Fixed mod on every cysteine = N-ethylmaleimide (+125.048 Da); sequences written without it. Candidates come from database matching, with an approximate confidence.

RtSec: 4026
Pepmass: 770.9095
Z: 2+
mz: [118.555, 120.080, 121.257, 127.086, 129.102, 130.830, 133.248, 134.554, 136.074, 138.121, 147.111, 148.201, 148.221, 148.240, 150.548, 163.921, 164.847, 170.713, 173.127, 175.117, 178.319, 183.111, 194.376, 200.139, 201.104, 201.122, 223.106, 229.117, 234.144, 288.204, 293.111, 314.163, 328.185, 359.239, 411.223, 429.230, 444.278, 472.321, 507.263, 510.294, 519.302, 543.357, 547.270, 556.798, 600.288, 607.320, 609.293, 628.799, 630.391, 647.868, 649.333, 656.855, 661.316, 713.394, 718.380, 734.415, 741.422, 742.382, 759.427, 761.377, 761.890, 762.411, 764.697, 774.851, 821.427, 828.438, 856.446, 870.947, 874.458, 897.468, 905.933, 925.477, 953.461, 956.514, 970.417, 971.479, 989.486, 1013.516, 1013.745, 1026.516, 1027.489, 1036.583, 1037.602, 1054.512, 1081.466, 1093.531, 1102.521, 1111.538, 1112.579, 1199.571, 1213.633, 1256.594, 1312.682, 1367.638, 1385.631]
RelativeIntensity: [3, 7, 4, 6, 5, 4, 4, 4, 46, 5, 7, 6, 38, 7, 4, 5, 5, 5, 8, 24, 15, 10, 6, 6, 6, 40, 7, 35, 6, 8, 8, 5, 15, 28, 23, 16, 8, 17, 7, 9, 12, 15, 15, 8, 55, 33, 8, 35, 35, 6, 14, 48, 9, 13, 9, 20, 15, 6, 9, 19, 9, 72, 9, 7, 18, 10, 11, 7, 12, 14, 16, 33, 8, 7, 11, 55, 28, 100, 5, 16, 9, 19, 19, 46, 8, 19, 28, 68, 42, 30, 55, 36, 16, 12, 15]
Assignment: DIVTVGQCRPLSK [very high, 99%]
Modifications: only the fixed ones | Matched intensity: 33% | Bond coverage: 9 of 12 | Peptide ends: one end was not made by the enzyme | Order not fixed by the main ion series: D1-I2, C8-R9, P10-L11
Annotated peaks:
| m/z | ion |
|---|---|
| 147.11 | y1 +K |
| 234.14 | y2 +S |
| 444.28 | y4 +PL |
| 828.44 | y6 +CR |
| 956.51 | y7 +Q |
| 1013.52 | y8 +G |
| 507.26 | y8++ |
| 1112.58 | y9 +V |
| 556.80 | y9++ |
| 1213.63 | y10 +T |
| 607.32 | y10++ |
| 1312.68 | y11 +V |
| 656.86 | y11++ |
| 229.12 | b2 +DI |
| 328.19 | b3 +V |
| 429.23 | b4 +T |
| 713.39 | b7 +VGQ |
| 129.10 | y1-H2O |
| 411.22 | b4-H2O |
| 510.29 | b5-H2O |
| 201.12 | a2 |
| 762.41 | precursor-NH3++ |

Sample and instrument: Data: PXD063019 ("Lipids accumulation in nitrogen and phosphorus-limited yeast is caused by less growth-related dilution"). The study covers Yarrowia lipolytica and Rhodotorula toruloides. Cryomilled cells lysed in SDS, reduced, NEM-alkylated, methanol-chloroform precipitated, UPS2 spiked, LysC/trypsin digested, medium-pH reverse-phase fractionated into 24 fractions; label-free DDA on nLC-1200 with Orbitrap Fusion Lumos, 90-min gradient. Sample details: strain: IFO0880; material: cells; method: label-free data-dependent acquisition, Orbitrap Fusion Lumos. Cleavage enzyme: trypsin. Fragmentation was carried out by HCD.